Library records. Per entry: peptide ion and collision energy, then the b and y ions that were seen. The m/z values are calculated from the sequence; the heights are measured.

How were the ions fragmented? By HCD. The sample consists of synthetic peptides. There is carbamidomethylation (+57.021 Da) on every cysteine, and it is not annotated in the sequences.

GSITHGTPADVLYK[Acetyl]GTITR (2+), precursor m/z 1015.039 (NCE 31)
1) (175.1190 3) [y(1)]
2) (258.1448 2) [b(3)]
3) (359.1925 2) [b(4)]
4) (496.2514 16) [b(5)]
5) (547.3198 4) [y(5)]
6) (553.2729 14) [b(6)]
7) (654.3206 28) [b(7)]
8) (717.4254 7) [y(6)]
9) (835.9467 27) [y(15)^2]
10) (877.4596 4) [b(17)^2]
11) (880.4887 12) [y(7)]
12) (886.4705 13) [y(16)^2]
13) (937.4374 5) [b(10)]
14) (993.5728 9) [y(8)]
15) (1092.6411 27) [y(9)]
16) (1149.5898 3) [b(12)]
17) (1207.6681 10) [y(10)]
18) (1278.7052 3) [y(11)]
19) (1375.7579 100) [y(12)]
20) (1476.8057 14) [y(13)]
21) (1533.8271 54) [y(14)]
22) (1670.8860 4) [y(15)]

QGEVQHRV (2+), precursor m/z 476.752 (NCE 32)
1) (270.1561 7) [y(4)^2]
2) (274.1874 31) [y(2)]
3) (315.1299 12) [b(3)]
4) (319.6903 8) [y(5)^2]
5) (411.2463 81) [y(3)]
6) (412.7223 10) [y(7)^2]
7) (418.2121 82) [b(7)^2]
8) (539.3049 100) [y(4)]
9) (638.3733 50) [y(5)]
10) (767.4158 26) [y(6)]
11) (824.4373 39) [y(7)]

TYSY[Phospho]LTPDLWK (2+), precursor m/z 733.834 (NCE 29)
1) (147.1128 17) [y(1)]
2) (265.1183 29) [b(2)]
3) (333.1921 16) [y(2)]
4) (352.1503 9) [b(3)]
5) (446.2762 13) [y(3)]
6) (561.3031 3) [y(4)]
7) (595.1800 8) [b(4)]
8) (601.7783 29) [y(9)^2]
9) (658.3559 83) [y(5)]
10) (683.3099 9) [y(10)^2]
11) (708.2640 3) [b(5)]
12) (759.4036 51) [y(6)]
13) (809.3117 3) [b(6)]
14) (872.4876 34) [y(7)]
15) (1115.5173 26) [y(8)]
16) (1202.5493 100) [y(9)]

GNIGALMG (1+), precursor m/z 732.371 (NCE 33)
1) (172.0717 59) [b(2)]
2) (207.0798 57) [y(2)]
3) (285.1557 46) [b(3)]
4) (320.1638 19) [y(3)]
5) (342.1772 32) [b(4)]
6) (413.2143 100) [b(5)]
7) (526.2984 62) [b(6)]
8) (657.3389 14) [b(7)]

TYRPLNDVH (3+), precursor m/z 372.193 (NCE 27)
1) (156.0768 100) [y(1)]
2) (211.1133 4) [b(3)^2]
3) (255.1452 35) [y(2)]
4) (265.1183 2) [b(2)]
5) (347.6796 2) [y(6)^2]
6) (370.1721 5) [y(3)]
7) (421.2194 9) [b(3)]
8) (425.7301 25) [y(7)^2]
9) (484.2150 10) [y(4)]
10) (507.2618 52) [y(8)^2]
11) (518.2722 3) [b(4)]
12) (631.3562 9) [b(5)]
13) (694.3519 7) [y(6)]
14) (860.4261 6) [b(7)]

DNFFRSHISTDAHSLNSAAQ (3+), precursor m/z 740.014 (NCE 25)
1) (147.0764 67) [y(1)]
2) (218.1135 32) [y(2)]
3) (452.7067 8) [b(7)^2]
4) (509.2487 5) [b(8)^2]
5) (552.7647 7) [b(9)^2]
6) (660.8020 5) [b(11)^2]
7) (808.3660 4) [b(14)^2]
8) (864.9081 8) [b(15)^2]
9) (904.4060 5) [b(7)]
10) (921.9295 20) [b(16)^2]
11) (965.4456 12) [b(17)^2]
12) (1000.9641 59) [b(18)^2]
13) (1036.4827 100) [b(19)^2]
14) (1201.5443 4) [y(12)]

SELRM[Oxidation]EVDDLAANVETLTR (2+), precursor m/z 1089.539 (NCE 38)
1) (175.1190 42) [y(1)]
2) (217.0819 26) [b(2)]
3) (276.1666 5) [y(2)]
4) (330.1660 10) [b(3)]
5) (389.2507 8) [y(3)]
6) (486.2671 25) [b(4)]
7) (490.2984 39) [y(4)]
8) (619.3409 5) [y(5)]
9) (718.4094 6) [y(6)]
10) (832.4523 14) [y(7)]
11) (903.4894 14) [y(8)]
12) (974.5266 31) [y(9)]
13) (976.4404 10) [b(8)]
14) (981.5016 14) [y(17)^2]
15) (1087.6106 100) [y(10)]
16) (1091.4674 12) [b(9)]
17) (1202.6376 62) [y(11)]
18) (1317.6644 29) [y(12)]
19) (1416.7329 13) [y(13)]
20) (1545.7755 10) [y(14)]

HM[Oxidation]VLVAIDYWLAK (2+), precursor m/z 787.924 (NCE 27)
1) (147.1128 18) [y(1)]
2) (218.1499 25) [y(2)]
3) (285.1016 79) [b(2)]
4) (331.2340 21) [y(3)]
5) (384.1700 32) [b(3)]
6) (497.2541 29) [b(4)]
7) (517.3133 14) [y(4)]
8) (529.7706 4) [b(9)^2]
9) (596.3225 32) [b(5)]
10) (622.8102 18) [b(10)^2]
11) (667.3596 14) [b(6)]
12) (680.3766 32) [y(5)]
13) (719.3942 11) [y(12)^2]
14) (780.4437 11) [b(7)]
15) (795.4036 14) [y(6)]
16) (895.4706 36) [b(8)]
17) (908.4876 21) [y(7)]
18) (979.5247 61) [y(8)]
19) (1058.5339 36) [b(9)]
20) (1078.5931 54) [y(9)]
21) (1191.6772 57) [y(10)]
22) (1244.6133 21) [b(10)]
23) (1290.7456 100) [y(11)]
24) (1357.6973 14) [b(11)]
25) (1428.7344 11) [b(12)]
26) (1437.7810 18) [y(12)]